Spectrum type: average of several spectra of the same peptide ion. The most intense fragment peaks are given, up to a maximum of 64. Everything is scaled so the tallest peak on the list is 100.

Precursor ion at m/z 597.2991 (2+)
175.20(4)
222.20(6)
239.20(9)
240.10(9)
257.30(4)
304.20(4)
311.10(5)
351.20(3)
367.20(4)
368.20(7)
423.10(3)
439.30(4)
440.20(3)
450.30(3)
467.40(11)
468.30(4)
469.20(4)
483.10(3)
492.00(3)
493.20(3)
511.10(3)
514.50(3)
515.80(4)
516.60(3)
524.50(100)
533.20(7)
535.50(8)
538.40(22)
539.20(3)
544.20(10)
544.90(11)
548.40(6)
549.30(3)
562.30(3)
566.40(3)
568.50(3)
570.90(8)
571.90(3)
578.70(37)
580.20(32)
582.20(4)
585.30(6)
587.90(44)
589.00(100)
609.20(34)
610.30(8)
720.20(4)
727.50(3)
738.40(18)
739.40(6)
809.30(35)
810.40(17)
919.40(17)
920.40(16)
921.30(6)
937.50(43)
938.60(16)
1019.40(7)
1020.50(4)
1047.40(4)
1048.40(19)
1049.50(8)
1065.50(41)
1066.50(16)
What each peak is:
m/z 175.20: y1
m/z 239.20: b2-H2O
m/z 240.10: b2-NH3
m/z 257.30: b2
m/z 304.20: y2
m/z 367.20: b3-H2O
m/z 368.20: b3-NH3
m/z 439.30: b4-NH3
m/z 450.30: y3-NH3
m/z 467.40: y3
m/z 468.30: y3 M+1
m/z 524.50: y9-H2O^2
m/z 538.40: y4
m/z 585.30: b5
m/z 587.90: parent-H2O^2
m/z 609.20: y5
m/z 610.30: y5 M+1
m/z 727.50: b7
m/z 738.40: y6
m/z 739.40: y6 M+1
m/z 809.30: y7
m/z 810.40: y7 M+1
m/z 919.40: y8-H2O
m/z 937.50: y8
m/z 938.60: y8 M+1
m/z 1019.40: b9
m/z 1020.50: b9 M+1
m/z 1048.40: y9-NH3
m/z 1049.50: y9-NH3 M+1
m/z 1065.50: y9
m/z 1066.50: y9 M+1
What it could be:
* KQQAEAAYER - secure, 99%
PTMs: none; Calculated monoisotopic mass: 1192.5836 Da; Matched intensity: 62%; Source protein: Eukaryotic translation initiation factor 3 subunit A (tif32, O74760); Protein's organism: Schizosaccharomyces pombe

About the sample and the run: Derived from Schizosaccharomyces pombe. Fragmented using CID. Fragment masses are of low resolution, good to about 0.5 m/z.